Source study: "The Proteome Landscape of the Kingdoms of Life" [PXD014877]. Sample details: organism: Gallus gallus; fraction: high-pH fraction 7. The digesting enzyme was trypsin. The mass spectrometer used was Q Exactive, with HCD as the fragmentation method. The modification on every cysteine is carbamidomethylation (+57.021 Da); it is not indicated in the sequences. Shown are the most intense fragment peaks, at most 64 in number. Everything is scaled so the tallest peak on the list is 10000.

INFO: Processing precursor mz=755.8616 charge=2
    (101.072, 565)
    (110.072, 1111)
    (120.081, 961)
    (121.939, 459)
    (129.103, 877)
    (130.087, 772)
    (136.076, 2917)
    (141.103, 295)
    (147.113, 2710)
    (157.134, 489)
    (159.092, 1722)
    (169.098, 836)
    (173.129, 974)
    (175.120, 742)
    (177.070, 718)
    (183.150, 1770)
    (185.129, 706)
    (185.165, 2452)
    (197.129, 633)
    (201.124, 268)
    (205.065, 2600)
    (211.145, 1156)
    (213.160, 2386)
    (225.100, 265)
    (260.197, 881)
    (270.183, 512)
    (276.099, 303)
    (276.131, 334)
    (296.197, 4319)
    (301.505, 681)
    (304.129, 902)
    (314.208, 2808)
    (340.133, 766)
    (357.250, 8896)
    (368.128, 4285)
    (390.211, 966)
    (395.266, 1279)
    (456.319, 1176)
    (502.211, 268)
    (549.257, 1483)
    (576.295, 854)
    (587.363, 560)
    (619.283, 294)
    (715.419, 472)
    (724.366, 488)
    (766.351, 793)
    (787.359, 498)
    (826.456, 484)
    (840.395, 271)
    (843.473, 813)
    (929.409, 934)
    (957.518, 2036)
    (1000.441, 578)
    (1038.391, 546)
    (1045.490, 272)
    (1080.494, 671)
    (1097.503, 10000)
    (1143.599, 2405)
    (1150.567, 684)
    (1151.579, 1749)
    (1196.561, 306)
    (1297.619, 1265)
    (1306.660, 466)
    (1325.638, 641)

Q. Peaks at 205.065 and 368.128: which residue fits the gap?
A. The spacing of 163.063 matches tyrosine (Y), whose residue mass is 163.063.

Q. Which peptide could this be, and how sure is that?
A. M(+15.99)GYWNQQMVPIK
Confidence: confident

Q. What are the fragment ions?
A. 101.072 immonium Q; 129.103 y1-H2O; 130.087 y1-NH3; 136.076 immonium Y; 147.113 y1; 159.092 immonium W; 177.070 a2; 183.150 internal-PI-CO; 197.129 internal-VP; 205.065 b2; 211.145 internal-PI; 260.197 y2; 304.129 b3-CH4SO; 340.133 a3; 357.250 y3; 368.128 b3; 456.319 y4; 502.211 internal-NQQM; 587.363 y5; 715.419 y6; 826.456 y7-NH3; 843.473 y7; 957.518 y8; 1038.391 b8-NH3; 1143.599 y9; 1306.660 y10